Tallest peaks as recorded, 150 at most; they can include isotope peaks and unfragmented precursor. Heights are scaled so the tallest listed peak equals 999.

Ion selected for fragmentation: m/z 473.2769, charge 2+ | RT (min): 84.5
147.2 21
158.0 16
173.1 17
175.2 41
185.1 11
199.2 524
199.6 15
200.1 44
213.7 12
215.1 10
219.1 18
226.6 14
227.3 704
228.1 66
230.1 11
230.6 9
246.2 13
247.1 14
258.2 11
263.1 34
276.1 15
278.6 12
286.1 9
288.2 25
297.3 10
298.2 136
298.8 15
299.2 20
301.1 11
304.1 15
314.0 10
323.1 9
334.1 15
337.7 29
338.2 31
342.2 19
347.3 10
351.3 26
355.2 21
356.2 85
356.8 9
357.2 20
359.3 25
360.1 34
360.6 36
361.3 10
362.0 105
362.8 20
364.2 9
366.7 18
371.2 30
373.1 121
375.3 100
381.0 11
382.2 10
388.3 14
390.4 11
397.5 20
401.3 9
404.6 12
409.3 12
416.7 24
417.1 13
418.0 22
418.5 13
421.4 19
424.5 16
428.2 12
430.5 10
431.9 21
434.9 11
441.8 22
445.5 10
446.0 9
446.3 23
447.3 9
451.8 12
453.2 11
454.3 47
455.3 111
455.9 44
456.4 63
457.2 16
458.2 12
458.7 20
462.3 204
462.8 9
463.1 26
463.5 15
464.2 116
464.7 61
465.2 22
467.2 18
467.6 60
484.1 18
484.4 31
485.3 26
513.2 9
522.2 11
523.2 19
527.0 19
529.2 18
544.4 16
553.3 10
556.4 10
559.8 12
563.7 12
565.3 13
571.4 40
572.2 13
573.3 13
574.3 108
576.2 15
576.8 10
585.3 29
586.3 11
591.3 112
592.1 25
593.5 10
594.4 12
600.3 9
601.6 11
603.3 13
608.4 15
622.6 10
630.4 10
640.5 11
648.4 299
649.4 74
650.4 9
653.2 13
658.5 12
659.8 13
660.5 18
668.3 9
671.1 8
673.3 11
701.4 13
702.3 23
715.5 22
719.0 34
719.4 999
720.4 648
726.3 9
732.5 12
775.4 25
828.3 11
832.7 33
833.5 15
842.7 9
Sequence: LLAWSSLR
P(correct): 0.99
Modifications: none; Elemental formula: C44H72N12O11; Calculated monoisotopic mass: 944.5444 Da; Cleavages seen: 6 of 7; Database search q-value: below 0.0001; Protein: Mechanosensitive ion channel protein (AB1Y20_013528, A0AB34IHJ9); Protein's organism: Prymnesium parvum; Observed mass: 944.539 Da; Residues the ladder does not order: none
Peak labels: 719.4 (y6), 227.3 (b2), 199.2 (a2), 648.4 (y5), 462.3 (y4), 298.2 (b3), 464.2 (prec-H2O++), 375.3 (y3), 649.4 (y5 isotope), 175.2 (y1), 571.4 (b5), 484.4 (b4), 288.2 (y2), 572.2 (b5 isotope)

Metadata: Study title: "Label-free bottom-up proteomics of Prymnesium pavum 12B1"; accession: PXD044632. The sample under study is from Prymnesium parvum. Recorded for this sample: strain: 12B1; material: lyophilized cell pellet; extract: tryptic peptides (urea/SDS lysate). Protease used: trypsin. Measured on Orbitrap Fusion (CID). Fragments were measured at unit resolution, so match them within 0.5 m/z.